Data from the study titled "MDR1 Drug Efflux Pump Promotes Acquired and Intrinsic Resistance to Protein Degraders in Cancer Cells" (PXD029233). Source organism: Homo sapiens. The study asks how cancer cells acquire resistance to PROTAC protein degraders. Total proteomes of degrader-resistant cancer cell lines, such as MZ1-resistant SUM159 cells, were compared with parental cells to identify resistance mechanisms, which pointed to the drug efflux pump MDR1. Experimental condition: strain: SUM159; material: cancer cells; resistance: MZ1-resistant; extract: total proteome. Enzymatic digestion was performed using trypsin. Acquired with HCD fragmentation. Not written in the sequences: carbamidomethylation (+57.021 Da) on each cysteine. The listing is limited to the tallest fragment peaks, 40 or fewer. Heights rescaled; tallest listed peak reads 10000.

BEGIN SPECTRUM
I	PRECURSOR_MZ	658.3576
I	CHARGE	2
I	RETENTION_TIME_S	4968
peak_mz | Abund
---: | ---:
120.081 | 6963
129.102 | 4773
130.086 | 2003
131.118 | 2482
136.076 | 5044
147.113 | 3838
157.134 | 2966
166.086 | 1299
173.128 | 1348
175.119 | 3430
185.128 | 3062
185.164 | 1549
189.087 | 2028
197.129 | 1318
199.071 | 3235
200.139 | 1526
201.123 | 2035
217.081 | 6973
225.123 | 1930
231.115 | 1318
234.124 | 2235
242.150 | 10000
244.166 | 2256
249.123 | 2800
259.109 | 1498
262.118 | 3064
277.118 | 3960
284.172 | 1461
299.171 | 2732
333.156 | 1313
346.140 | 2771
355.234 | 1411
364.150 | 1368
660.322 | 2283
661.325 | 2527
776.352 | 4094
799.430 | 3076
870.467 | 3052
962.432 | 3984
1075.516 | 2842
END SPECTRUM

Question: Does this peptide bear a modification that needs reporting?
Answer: No modification to report.

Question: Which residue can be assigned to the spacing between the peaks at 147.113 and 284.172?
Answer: A gap of 137.059 fits histidine (H), residue mass 137.059.

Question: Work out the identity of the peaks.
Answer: 147.113 y1 +K, 284.172 y2 +H, 799.430 y7, 870.467 y8 +A, 185.128 b2 +LA, 299.171 b3 +N, 129.102 y1-H2O, 130.086 y1-NH3, 157.134 a2, 333.156 internal ANF, 120.081 immonium F

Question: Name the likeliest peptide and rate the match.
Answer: LANFASLSDLHK, 99%

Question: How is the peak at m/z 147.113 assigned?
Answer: m/z 147.113 = y1; the last residue (K), charge 1+.

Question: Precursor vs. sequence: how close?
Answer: Using the theoretical m/z of 658.3539, one obtains an error of +5.7 ppm.